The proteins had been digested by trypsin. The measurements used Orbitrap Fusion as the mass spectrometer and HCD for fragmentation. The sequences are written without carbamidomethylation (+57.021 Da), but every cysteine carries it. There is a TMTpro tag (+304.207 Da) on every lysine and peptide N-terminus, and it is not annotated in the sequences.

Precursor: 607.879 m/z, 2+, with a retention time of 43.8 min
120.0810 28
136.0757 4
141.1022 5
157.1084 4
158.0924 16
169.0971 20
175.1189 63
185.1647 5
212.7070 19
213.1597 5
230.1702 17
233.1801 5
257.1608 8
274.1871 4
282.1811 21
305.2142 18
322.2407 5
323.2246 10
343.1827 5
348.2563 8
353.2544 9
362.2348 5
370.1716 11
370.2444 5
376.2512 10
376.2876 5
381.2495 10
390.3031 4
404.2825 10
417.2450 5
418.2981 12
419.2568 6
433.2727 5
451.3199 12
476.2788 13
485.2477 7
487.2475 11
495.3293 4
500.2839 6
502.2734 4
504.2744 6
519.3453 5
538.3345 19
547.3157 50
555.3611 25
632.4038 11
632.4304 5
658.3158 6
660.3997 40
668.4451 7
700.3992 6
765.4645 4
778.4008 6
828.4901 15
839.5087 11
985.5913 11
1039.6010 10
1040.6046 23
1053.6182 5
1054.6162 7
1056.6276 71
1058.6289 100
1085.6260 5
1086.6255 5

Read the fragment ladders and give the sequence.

For the precursor at m/z 607.879 in charge state 2+, the neutral mass is 1213.743 Da.

Series: y; read from: C-terminus; start: water plus a proton (19.018):
y1 175.1189: +156.1011 = R
y2 274.1871: +99.0682 = V
y? 555.3611: +281.1740 = residues left unassigned
y? 668.4451: +113.0840 = L/I
y? 839.5087: +171.0636 = maybe G + N; order not shown
Subtracting the last y ion from MH+: 375.24 = A with the terminal +304.21

b ions read from the N-terminal end; the starting point is a proton (1.007):
b1 376.2512: +375.2439 = A with the terminal +304.21
b2 433.2727: +57.0215 = G
b3 547.3157: +114.0430 = N
b4 660.3997: +113.0840 = L/I
b6 828.4901: +168.0904 = maybe A + P; order not shown
MH+ less water exceeds the last b ion by 368.25, corresponding to residues left unassigned

The complement of y 274.1871 lies 113.08 from b 828.4901: L/I

Putting the steps together: AGNL[168.0904]LVR. This is not a full sequence. L = Leu or Ile.

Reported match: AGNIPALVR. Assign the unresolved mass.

PA weighs 168.090, for the gap of 168.0904.
Its calculated mass is 1213.747 Da, and the precursor gives 1213.743.

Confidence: 0.99
Peaks accounted for: 157.1084: y1-18 | 158.0924: y1-17 | 175.1189: y1 | 257.1608: y2-17 | 274.1871: y2 | 282.1811: internal IPA | 305.2142: whole tag | 348.2563: a1 | 370.2444: y3-17 | 376.2512: b1 | 381.2495: internal PALV | 433.2727: b2 | 538.3345: y5-17 | 547.3157: b3 | 555.3611: y5 | 632.4038: a4 | 660.3997: b4 | 668.4451: y6 | 765.4645: y7-17 | 828.4901: b6 | 839.5087: y8